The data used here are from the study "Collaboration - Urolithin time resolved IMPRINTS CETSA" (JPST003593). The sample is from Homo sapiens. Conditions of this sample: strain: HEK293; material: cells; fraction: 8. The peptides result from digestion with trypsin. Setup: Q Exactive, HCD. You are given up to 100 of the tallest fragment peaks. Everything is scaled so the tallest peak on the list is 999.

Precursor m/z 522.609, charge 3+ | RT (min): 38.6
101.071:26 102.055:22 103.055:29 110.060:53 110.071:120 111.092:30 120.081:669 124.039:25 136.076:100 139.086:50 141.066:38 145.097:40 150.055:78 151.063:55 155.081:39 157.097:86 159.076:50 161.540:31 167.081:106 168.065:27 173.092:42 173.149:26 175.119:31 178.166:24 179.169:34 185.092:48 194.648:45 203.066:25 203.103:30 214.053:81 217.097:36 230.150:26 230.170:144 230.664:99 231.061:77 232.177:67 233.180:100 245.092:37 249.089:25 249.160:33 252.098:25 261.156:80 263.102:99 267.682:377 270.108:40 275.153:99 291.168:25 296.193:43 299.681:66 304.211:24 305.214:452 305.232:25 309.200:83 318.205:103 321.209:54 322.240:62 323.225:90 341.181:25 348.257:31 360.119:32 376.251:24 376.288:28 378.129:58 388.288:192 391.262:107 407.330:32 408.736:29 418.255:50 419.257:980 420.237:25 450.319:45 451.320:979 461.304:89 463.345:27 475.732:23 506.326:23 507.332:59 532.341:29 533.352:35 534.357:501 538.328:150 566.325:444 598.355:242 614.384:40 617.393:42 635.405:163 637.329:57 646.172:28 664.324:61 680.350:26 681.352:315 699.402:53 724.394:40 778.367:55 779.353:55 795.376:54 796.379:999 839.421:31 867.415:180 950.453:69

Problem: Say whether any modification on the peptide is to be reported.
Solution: Yes. On the peptide: a TMTpro tag on the N-terminus, oxidation on M7 and a TMTpro tag on K8.

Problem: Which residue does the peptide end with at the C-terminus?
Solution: Lysine (K)

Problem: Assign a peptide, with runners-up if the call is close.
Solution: (+304.21)-NFDDATM(+15.99)K(+304.21) - 99%

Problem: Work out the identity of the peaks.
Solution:
- immonium F, 120.081
- int. AT-CO, 145.097
- int. AT-H2O, 155.081
- int. AT, 173.092
- int. DD-CO, 203.066
- int. DD, 231.061
- int. TM(+15.99), 249.089
- int. FD, 263.102
- y2-CH4SO++, 267.682
- y2-NH3++, 291.168
- y2++, 299.681
- intact tag, 305.214
- int. FDD, 378.129
- a1, 391.262
- b1, 419.257
- y1, 451.320
- y2-CH4SO, 534.357
- a2, 538.328
- b2, 566.325
- y2, 598.355
- y3-CH4SO, 635.405
- b3-NH3, 664.324
- b3, 681.352
- y3, 699.402
- b4-H2O, 778.367
- b4-NH3, 779.353
- b4, 796.379
- a5, 839.421
- b5, 867.415
- b6-H2O, 950.453

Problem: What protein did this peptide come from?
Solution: Calponin-2 (CNN2, Q99439), residues 153 to 160.

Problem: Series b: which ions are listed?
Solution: b1, b2, b3, b4 and b5.